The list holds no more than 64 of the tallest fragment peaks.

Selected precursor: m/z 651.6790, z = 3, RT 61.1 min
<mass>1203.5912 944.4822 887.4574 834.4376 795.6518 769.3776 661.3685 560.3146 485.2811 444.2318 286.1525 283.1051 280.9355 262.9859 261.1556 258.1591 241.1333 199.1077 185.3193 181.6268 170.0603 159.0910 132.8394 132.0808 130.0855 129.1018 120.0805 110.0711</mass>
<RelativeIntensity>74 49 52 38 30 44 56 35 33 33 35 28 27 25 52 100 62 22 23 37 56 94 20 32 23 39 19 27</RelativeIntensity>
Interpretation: WVLTHITGTGPETWINK
Chance of being right: 90%
PTMs: none
Monoisotopic mass: 1952.0156 Da
Matched intensity: 64%
Backbone bonds with an ion: 7 of 16
Order not fixed by the main ion series: W1-V2, L3-I6, T7-T9, P11-E12, W14-I15, N16-K17
Peaks accounted for:
110.07  imm(H)
129.10  y1-H2O
130.09  y1-NH3
159.09  imm(W)
258.16  a2
261.16  y2
286.15  b2
444.23  y7²⁺
560.31  y4
661.37  y5
769.38  y14-NH3²⁺
834.44  y15²⁺
887.46  y7
944.48  y8
1203.59  y11

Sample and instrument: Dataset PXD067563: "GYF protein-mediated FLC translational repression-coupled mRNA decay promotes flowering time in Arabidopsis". This sample is of Arabidopsis thaliana origin. Sample details: material: seedlings; time: 1 week old; genotype: wild type; treatment: GFP-Trap pull-down; extract: GFP-Trap immunoprecipitate, on-bead digest. The peptides result from digestion with trypsin. The instrument in this experiment was Orbitrap Eclipse; ions were fragmented by HCD.